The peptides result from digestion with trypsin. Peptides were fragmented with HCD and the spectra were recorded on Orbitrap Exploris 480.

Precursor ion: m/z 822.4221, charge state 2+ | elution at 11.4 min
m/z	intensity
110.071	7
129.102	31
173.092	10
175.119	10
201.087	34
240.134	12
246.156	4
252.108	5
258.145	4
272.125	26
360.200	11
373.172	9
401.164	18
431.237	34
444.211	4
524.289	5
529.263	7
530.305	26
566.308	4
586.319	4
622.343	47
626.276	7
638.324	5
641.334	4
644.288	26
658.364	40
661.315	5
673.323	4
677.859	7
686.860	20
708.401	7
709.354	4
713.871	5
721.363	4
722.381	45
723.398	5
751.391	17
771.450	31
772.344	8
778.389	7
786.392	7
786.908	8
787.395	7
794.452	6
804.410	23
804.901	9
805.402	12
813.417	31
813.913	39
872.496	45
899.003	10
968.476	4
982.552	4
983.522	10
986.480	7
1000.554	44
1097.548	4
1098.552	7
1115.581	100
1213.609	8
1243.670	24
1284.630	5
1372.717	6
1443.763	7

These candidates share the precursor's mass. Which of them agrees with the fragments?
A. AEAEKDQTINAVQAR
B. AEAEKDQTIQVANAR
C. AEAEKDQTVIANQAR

Candidate B: AEAEKDQTIQVANAR. Counting the matched b and y ions gives 21 for A, 25 for B and 19 for C.

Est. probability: 0.99
Fragment matches:
| m/z | ion |
|---|---|
| 175.119 | y1 |
| 246.156 | y2 |
| 360.200 | y3 |
| 431.237 | y4 |
| 530.305 | y5 |
| 658.364 | y6 |
| 771.450 | y7 |
| 872.496 | y8 |
| 1000.554 | y9 |
| 1115.581 | y10 |
| 1243.670 | y11 |
| 622.343 | y11^2 |
| 1372.717 | y12 |
| 686.860 | y12^2 |
| 1443.763 | y13 |
| 722.381 | y13^2 |
| 786.908 | y14^2 |
| 201.087 | b2 |
| 272.125 | b3 |
| 401.164 | b4 |
| 529.263 | b5 |
| 644.288 | b6 |
| 772.344 | b7 |
| 986.480 | b9 |
| 1213.609 | b11 |
| 641.334 | y6-NH3 |
| 982.552 | y9-H2O |
| 983.522 | y9-NH3 |
| 1098.552 | y10-NH3 |
| 677.859 | y12-H2O^2 |
| 713.871 | y13-NH3^2 |
| 778.389 | y14-NH3^2 |
| 626.276 | b6-H2O |
| 968.476 | b9-H2O |
| 173.092 | a2 |
| 373.172 | a4 |
| 813.417 | prec-H2O^2 |
| 813.913 | prec-NH3^2 |
| 240.134 | internal-EK-H2O |
| 258.145 | internal-EK |
| 444.211 | internal-AEKD |